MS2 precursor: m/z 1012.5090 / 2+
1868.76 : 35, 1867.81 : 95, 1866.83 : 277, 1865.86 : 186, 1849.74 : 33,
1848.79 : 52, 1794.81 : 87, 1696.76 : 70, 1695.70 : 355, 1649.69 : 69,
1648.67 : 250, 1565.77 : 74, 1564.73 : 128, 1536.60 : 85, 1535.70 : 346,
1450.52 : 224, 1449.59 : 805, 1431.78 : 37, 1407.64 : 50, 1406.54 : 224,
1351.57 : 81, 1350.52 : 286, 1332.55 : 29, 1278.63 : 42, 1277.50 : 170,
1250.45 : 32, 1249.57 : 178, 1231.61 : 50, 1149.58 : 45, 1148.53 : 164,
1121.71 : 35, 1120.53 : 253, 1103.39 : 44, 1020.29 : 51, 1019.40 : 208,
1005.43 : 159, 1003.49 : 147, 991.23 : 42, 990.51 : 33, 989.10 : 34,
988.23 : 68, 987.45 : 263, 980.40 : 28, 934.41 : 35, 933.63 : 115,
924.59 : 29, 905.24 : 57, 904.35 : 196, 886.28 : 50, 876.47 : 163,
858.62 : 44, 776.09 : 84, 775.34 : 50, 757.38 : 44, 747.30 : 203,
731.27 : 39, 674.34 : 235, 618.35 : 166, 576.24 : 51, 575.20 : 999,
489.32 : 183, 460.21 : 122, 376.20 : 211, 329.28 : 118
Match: (tmt)-VMDVTEDEEEEIK(tmt)
Assignment confidence: confident
PTMs: a TMT 6/10/11-plex tag on the N-terminus and a TMT 6/10/11-plex tag on K13; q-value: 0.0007; Neutral mass: 2023.003 Da
Fragment matches:
376.20: y1
489.32: y2
618.35: y3
747.30: y4
876.47: y5
1005.43: y6
1120.53: y7
1249.57: y8
1350.52: y9
1449.59: y10
1564.73: y11
1695.70: y12
329.28: b1
460.21: b2
575.20: b3
674.34: b4
775.34: b5
904.35: b6
1019.40: b7
1148.53: b8
1277.50: b9
1406.54: b10
1535.70: b11
1648.67: b12
987.45: y6-H2O
1103.39: y7-NH3
1231.61: y8-H2O
1332.55: y9-H2O
757.38: b5-H2O
886.28: b6-H2O
1003.49: p-H2O++
576.24: b3 isotope
905.24: b6 isotope
1020.29: b7 isotope
1121.71: y7 isotope
1149.58: b8 isotope
1250.45: y8 isotope
1278.63: b9 isotope
1351.57: y9 isotope
1407.64: b10 isotope
1450.52: y10 isotope
1536.60: b11 isotope
1565.77: y11 isotope
1649.69: b12 isotope
1696.76: y12 isotope

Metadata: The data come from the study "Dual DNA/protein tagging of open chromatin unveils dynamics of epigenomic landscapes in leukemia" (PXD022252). Sample source (organism): Homo sapiens. Sample details: material: nuclear lysate; extract: streptavidin enrichment of biotin-tagged chromatin proteins. The protease here was trypsin. MS instrument: LTQ Orbitrap | fragmentation: CID. Expect fragment mass errors of up to 0.5 m/z.